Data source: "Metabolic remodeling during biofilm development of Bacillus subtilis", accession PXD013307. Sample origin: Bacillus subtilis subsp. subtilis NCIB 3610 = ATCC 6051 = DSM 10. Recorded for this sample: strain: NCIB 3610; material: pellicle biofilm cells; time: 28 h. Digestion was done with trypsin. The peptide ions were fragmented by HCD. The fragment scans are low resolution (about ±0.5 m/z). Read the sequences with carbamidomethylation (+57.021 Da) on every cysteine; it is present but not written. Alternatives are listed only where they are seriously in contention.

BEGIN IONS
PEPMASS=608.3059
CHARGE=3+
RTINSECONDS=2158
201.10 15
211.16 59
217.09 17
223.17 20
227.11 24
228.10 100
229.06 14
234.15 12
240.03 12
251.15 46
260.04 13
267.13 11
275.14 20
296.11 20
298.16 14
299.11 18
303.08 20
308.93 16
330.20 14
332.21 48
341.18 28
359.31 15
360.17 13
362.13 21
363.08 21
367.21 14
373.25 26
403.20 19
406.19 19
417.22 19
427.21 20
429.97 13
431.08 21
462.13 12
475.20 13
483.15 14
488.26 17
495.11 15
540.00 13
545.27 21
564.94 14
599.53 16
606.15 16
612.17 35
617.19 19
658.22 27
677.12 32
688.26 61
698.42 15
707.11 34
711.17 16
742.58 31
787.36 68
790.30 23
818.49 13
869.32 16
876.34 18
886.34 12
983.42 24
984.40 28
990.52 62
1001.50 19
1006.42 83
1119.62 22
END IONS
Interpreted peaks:
mz,ion
818.49,y7
483.15,y8++
540.00,y9++
787.36,y13++
251.15,b2
308.93,b5++
373.25,b6++
429.97,b7++
228.10,y2-H2O
223.17,a2
Call: LHIDHELM[Oxidation]DELTNVK (fairly high, 90%)
Chemical formula: C78H127N21O27S
Theoretical neutral mass: 1821.8931 Da
Cleavages seen: 5 of 14
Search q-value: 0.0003
Organism: Bacillus subtilis
Order not fixed by the main ion series: L1-H2, I3-H5, D9-K15